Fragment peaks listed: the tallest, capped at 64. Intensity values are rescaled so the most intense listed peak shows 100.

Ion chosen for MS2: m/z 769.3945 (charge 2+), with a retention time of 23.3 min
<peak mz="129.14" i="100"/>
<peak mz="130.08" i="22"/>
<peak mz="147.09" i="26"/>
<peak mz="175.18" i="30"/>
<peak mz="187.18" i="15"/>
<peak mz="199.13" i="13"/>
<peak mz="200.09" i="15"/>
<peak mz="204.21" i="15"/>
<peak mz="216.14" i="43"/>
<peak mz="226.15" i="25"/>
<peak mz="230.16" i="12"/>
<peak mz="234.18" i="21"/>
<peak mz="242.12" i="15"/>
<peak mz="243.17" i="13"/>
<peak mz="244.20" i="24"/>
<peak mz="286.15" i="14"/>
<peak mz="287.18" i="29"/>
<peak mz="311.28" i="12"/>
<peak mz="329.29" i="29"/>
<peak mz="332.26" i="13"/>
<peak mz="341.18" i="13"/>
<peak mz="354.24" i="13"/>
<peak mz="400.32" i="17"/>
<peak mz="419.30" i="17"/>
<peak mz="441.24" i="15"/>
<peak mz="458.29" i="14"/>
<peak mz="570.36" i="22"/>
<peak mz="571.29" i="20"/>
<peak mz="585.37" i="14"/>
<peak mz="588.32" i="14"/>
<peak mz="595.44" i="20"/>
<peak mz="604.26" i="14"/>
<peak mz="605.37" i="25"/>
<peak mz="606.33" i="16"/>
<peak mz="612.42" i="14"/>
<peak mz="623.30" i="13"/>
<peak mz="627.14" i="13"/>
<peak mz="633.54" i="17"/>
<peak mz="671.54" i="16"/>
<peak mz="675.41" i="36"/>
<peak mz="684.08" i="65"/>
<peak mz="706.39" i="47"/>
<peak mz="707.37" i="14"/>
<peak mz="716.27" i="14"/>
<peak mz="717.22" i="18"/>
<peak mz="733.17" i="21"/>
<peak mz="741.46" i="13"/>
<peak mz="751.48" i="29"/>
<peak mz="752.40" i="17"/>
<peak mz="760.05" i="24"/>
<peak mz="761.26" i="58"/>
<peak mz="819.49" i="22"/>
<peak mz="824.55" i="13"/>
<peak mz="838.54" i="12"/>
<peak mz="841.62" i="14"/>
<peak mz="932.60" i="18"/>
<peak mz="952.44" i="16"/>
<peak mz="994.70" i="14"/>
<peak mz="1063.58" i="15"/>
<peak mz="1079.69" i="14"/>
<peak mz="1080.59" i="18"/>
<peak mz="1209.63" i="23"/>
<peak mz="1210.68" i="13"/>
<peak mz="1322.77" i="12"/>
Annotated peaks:
| m/z | ion |
|---|---|
| 147.09 | y1 +K |
| 234.18 | y2 +S |
| 604.26 | y5 +EQL |
| 675.41 | y6 +A |
| 838.54 | y7 +Y |
| 952.44 | y8 +N |
| 1080.59 | y9 +Q |
| 1209.63 | y10 +E |
| 605.37 | y10²⁺ |
| 1322.77 | y11 +I |
| 216.14 | b2 +SK |
| 329.29 | b3 +I |
| 458.29 | b4 +E |
| 1063.58 | b9 |
| 129.14 | y1-H2O |
| 199.13 | b2-NH3 |
| 311.28 | b3-H2O |
| 441.24 | b4-NH3 |
| 761.26 | parent-NH3²⁺ |
| 1210.68 | y10 iso1 |
Top candidate: SKIEQNYAEQLSK (99%)
Mods: none | Elemental formula: C66H108N18O24 | Error: -2.6 ppm | Intensity explained: 38% | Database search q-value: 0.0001 | Neutral mass: 1536.774 Da | Stretches of unproven order: S1-K2, Q10-L11

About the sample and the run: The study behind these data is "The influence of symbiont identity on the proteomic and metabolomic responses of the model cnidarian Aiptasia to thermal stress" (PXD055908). Species of origin: Exaiptasia diaphana. The sample: material: host tissue fraction (symbionts removed). Proteolysis was carried out with trypsin. Which instrument and fragmentation? Orbitrap Fusion Lumos and HCD. Fragment m/z values are accurate only to about 0.5.